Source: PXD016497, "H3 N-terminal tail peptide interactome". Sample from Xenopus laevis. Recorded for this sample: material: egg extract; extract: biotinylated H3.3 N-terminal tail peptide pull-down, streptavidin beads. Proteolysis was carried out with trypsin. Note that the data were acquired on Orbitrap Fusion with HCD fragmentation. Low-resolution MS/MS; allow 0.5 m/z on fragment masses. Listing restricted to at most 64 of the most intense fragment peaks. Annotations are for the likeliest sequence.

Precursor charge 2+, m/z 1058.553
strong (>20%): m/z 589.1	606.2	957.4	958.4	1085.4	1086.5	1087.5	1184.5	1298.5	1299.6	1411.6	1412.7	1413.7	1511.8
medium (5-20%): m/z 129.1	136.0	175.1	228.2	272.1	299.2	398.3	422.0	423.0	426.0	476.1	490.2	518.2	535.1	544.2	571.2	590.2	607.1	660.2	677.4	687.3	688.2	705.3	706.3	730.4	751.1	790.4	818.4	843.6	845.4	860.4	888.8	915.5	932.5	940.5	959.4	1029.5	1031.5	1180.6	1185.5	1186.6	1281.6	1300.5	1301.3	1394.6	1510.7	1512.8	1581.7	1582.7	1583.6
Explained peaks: 175.1 [y1 +R]; 860.4 [y9]; 957.4 [y10 +P]; 1085.4 [y12 +GA]; 1184.5 [y13 +V]; 1298.5 [y14 +N]; 1411.6 [y15 +L]; 1510.7 [y16 +V]; 1581.7 [y17 +A]; 422.0 [b4]; 535.1 [b5 +L]; 606.2 [b6 +A]; 705.3 [b7 +V]; 818.4 [b8 +L]; 932.5 [b9 +N]; 1031.5 [b10 +V]; 398.3 [y4-H2O]; 940.5 [y10-NH3]; 1281.6 [y14-NH3]; 1394.6 [y15-NH3]; 518.2 [b5-NH3]; 589.1 [b6-NH3]; 687.3 [b7-H2O]; 688.2 [b7-NH3]; 915.5 [b9-NH3]; 677.4 [a7]; 790.4 [a8]; 1299.6 [a14]; 136.0 [Y immonium]; 590.2 [b6-NH3 M+1]; 607.1 [b6 M+1]; 958.4 [y10 M+1]; 1086.5 [y12 M+1]; 1185.5 [y13 M+1]; 1412.7 [y15 M+1]
Plausible peptides:
1. SGYNLAVLNVGAPAAGMNAAVR (prob. 0.90)
Monoisotopic mass: 2115.0895 Da
Explained intensity: 71%
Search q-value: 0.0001
Neutral mass: 2115.091 Da
Order not shown by the fragments: S1-N4, G11-A12, A14-V21